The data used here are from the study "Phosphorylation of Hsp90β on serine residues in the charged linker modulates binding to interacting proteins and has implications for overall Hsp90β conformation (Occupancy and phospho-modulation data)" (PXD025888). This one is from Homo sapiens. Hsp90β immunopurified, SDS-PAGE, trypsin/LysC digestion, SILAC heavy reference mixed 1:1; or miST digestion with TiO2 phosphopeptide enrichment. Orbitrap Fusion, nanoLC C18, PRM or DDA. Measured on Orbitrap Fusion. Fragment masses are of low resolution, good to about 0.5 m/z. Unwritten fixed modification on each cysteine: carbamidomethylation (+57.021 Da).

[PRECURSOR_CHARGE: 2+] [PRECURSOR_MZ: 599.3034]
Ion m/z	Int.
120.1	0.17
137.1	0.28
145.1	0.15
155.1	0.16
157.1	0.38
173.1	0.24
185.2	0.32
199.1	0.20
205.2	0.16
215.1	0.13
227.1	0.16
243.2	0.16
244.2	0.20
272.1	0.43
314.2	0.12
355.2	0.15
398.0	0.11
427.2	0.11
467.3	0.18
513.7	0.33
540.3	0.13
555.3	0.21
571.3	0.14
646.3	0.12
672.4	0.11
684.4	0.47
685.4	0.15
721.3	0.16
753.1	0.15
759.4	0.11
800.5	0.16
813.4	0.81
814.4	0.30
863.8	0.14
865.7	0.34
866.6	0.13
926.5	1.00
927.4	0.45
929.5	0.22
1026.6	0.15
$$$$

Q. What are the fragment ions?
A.
- y1 +R[+10.0083], 185.2
- y2 +E, 314.2
- y3 +I, 427.2
- y4 +Q, 555.3
- y5 +E, 684.4
- y6 +E, 813.4
- y7 +L, 926.5
- y8++ +V, 513.7
- b2 +DG, 173.1
- b3 +V, 272.1
- b2-H2O, 155.1
- a2, 145.1
- a3, 244.2
- y5 iso1, 685.4
- y6 iso1, 814.4
- y7 iso1, 927.4

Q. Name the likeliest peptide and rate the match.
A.
- DGVLEEQIER[+10.0083] [99%]